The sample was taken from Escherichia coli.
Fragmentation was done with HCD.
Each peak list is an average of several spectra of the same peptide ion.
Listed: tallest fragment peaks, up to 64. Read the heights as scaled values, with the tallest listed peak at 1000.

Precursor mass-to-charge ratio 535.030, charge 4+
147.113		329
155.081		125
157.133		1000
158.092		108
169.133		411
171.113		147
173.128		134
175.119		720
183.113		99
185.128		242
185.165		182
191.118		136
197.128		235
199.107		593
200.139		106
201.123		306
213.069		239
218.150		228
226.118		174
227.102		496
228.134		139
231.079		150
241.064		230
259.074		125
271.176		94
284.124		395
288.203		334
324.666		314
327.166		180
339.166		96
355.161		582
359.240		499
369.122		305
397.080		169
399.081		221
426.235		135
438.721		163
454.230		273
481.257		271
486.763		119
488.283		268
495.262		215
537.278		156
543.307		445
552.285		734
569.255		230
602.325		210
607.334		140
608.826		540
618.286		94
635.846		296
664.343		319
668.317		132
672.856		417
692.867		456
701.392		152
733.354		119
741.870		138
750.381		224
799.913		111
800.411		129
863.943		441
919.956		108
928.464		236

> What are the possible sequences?
AIPEGAVDNGQLRDVNEAIR, probability 0.99

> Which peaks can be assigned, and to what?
{"a2": 157.13, "y1-NH3": 158.09, "y1": 175.12, "b2": 185.13, "internal GAV": 228.13, "y2-NH3": 271.18, "internal PEG": 284.12, "y2": 288.20, "internal PEGA": 355.16, "y3": 359.24, "internal PEGAV": 454.23, "y8²⁺": 486.76, "y4": 488.28, "y9²⁺": 543.31, "internal PEGAVD": 569.26, "y5": 602.33, "y10²⁺": 607.33, "y11²⁺": 635.85, "y12²⁺": 692.87, "y6": 701.39, "y13-NH3²⁺": 741.87, "y13²⁺": 750.38, "y14²⁺": 799.91, "y14²⁺ isotope": 800.41, "y16²⁺": 863.94, "y17-NH3²⁺": 919.96, "y17²⁺": 928.46}

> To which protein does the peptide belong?
Ketol-acid reductoisomerase (NADP(+)) (ilvC, P05793), residues 447 to 466.